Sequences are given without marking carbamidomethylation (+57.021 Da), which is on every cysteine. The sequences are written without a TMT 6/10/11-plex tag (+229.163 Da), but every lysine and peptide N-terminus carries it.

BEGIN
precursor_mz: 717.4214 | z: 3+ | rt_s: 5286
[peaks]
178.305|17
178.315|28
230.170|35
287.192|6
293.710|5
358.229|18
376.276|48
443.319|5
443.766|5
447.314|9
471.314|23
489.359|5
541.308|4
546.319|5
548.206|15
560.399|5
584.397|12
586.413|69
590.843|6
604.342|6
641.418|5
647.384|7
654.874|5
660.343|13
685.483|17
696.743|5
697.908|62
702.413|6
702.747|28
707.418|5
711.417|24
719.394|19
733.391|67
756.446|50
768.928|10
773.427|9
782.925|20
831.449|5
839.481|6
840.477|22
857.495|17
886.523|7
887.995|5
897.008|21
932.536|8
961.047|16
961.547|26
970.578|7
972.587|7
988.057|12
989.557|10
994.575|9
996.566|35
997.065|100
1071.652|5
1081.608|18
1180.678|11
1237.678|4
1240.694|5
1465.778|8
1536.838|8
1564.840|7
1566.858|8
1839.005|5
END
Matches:
1. GAIIGDTIVSGTEVPIK plus a sodium ion in place of a proton (+21.982 Da), site not determined, 0.90
Neutral mass: 2149.242 Da
Fragment annotation:
| m/z | ion |
|---|---|
| 230.170 | cleaved tag |
| 287.192 | b1 |
| 293.710 | y3++ |
| 358.229 | b2 |
| 376.276 | y1 |
| 443.319 | a3 |
| 471.314 | b3 |
| 489.359 | y2 |
| 541.308 | y8++ |
| 584.397 | b4 |
| 586.413 | y3 |
| 590.843 | y9++ |
| 641.418 | b5 |
| 647.384 | y10++ |
| 685.483 | y4 |
| 697.908 | y11++ |
| 711.417 | p-H2O+++ |
| 756.446 | b6 |
| 839.481 | b7-H2O |
| 840.477 | y14++ |
| 857.495 | b7 |
| 897.008 | y15++ |
| 932.536 | y16++ |
| 970.578 | b8 |
| 994.575 | y7 |
| 1081.608 | y8 |
| 1180.678 | y9 |
| 1465.778 | b13 |
| 1536.838 | a14 |
| 1564.840 | b14 |
| 1566.858 | y13 |

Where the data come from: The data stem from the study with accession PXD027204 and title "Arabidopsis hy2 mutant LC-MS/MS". Organism: Arabidopsis thaliana. Seedlings lysed in urea/SDS buffer, FASP digestion, TMT6 labelling, offline pre-fractionation on Ultimate 3000, nano-LC-MS/MS on Orbitrap Fusion Lumos with EASY-nLC; Proteome Discoverer 2.1 and Scaffold Q+. Recorded for this sample: strain: Col-4; material: seedlings; genotype: wild type; medium: half-strength Murashige and Skoog, 1% sucrose, agar; fraction: 5. Proteins were cut into peptides with trypsin. Instrument: Orbitrap Fusion Lumos; fragmentation: HCD.